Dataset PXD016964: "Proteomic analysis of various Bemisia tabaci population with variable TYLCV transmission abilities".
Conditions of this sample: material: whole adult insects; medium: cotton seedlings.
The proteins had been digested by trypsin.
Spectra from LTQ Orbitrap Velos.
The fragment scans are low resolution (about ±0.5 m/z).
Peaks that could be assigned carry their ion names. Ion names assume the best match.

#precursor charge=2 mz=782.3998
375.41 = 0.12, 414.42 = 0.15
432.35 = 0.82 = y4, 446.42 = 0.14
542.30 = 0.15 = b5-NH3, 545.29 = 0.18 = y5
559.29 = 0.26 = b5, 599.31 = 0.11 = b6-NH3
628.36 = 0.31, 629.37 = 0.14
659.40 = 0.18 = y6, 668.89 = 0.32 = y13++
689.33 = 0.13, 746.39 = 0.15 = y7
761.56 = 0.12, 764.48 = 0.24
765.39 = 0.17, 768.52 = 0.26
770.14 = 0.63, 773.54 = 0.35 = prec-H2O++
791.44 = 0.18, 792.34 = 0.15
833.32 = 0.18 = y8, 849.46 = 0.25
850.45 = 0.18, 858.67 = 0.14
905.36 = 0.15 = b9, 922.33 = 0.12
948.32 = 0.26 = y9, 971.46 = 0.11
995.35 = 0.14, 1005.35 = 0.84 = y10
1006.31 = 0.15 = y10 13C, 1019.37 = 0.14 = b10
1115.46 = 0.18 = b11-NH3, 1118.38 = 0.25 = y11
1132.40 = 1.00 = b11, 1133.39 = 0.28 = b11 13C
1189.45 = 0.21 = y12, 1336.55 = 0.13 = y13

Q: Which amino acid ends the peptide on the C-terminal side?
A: Lysine (K).

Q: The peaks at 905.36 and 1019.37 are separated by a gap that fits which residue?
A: The separation is 114.01, consistent with asparagine (N) at residue mass 114.04.

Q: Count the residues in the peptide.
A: The peptide is 15 residues long.

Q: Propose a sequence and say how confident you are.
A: NIFALGDSSNLPTSK (confidence 0.90)

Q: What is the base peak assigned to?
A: Peak m/z 1132.40 -> b11: the first 11 residues (NIFALGDSSNL), charge 1+.